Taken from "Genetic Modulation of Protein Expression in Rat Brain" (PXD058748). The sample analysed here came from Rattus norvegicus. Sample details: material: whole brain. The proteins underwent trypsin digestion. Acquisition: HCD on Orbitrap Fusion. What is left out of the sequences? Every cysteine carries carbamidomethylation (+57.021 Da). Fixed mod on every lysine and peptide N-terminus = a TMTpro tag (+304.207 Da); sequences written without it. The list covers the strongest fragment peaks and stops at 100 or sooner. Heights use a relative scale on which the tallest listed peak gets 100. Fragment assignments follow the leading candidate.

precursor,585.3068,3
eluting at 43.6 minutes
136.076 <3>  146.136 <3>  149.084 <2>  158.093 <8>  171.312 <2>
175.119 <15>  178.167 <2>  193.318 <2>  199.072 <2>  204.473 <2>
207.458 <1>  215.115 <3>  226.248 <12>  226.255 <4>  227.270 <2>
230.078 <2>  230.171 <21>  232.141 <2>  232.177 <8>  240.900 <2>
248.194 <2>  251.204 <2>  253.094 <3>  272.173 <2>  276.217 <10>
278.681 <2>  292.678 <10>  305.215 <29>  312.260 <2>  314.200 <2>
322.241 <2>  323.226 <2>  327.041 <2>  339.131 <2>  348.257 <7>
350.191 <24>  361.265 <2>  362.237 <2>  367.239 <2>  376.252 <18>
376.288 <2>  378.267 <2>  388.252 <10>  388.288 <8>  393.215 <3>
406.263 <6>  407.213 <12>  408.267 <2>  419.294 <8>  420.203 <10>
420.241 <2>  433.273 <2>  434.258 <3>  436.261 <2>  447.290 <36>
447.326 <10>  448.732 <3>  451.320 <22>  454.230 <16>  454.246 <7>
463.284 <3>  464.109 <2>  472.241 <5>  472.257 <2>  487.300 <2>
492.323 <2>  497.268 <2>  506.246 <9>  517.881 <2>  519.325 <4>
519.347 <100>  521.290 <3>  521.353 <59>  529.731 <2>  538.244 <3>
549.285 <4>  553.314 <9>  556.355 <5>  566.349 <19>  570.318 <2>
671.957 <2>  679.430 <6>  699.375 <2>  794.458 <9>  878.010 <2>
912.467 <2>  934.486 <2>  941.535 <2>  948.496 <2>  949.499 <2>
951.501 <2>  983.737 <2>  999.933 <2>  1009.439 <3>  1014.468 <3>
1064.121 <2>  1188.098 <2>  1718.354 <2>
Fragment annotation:
- y1+ +K, 451.320
- y2+ +D, 566.349
- y3+ +I, 679.430
- y4+ +D, 794.458
- b1+ +A, 376.252
- b2+ +A, 447.290
- b3++ +H, 292.678
- b4+ +D, 699.375
- b4++, 350.191
- b5++ +N, 407.213
- b7++ +M(+15.99)D, 538.244
- b7-NH3++, 529.731
- a1+, 348.257
- a2+, 419.294
- a3+, 556.355
- cleaved tag, 305.215
Peptide: AAHDNM(+15.99)DIDK (prob. 99%)
Modifications: oxidation on M6
Chemical formula: C61[13C]14H122N16[15N]4O25S
Calculated monoisotopic mass: 1752.8962 Da
Backbone bonds with an ion: 9 of 9
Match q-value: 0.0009
Measured neutral mass: 1752.899 Da
Order not shown by the fragments: none